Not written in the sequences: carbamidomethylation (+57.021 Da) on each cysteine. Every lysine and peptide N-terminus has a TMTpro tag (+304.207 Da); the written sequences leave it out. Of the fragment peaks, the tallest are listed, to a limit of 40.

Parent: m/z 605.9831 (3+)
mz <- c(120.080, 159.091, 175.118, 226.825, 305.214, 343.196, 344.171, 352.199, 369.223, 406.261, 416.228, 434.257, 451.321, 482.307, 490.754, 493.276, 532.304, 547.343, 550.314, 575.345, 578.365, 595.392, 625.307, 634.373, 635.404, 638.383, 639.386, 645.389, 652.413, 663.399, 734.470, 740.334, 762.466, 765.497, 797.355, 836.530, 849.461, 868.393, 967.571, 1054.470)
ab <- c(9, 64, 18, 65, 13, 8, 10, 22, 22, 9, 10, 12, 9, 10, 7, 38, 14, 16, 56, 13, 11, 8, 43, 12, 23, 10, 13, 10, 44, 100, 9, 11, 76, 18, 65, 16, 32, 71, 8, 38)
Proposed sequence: TGSLVWAGDTYWR
Match probability: 99%
Mods: only the fixed ones | Formula: C78[13C]7H123N19[15N]2O23 | Calculated monoisotopic mass: 1814.9276 Da | Mass error: -0.1 ppm | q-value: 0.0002 | Precursor neutral mass: 1814.927 Da | Order not fixed by the main ion series: G2-S3, T10-W12
Fragment matches: 175.118 y1; 625.307 y4; 740.334 y5; 797.355 y6; 868.393 y7; 1054.470 y8; 406.261 b1; 550.314 b3; 663.399 b4; 762.466 b5; 344.171 y2-NH3; 532.304 b3-H2O; 645.389 b4-H2O; 635.404 a4; 734.470 a5; 159.091 Imm-W; 305.214 intact tag
Probably mixed in: ELSSQMAIGLLPPR (3+), giving 369.223 y3; 482.307 y4; 547.343 b2; 595.392 y5; 634.373 b3; 652.413 y6; 765.497 y7; 836.530 y8; 849.461 b5; 967.571 y9

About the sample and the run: Proteins were digested with trypsin. Instrument of acquisition: Orbitrap Fusion Lumos.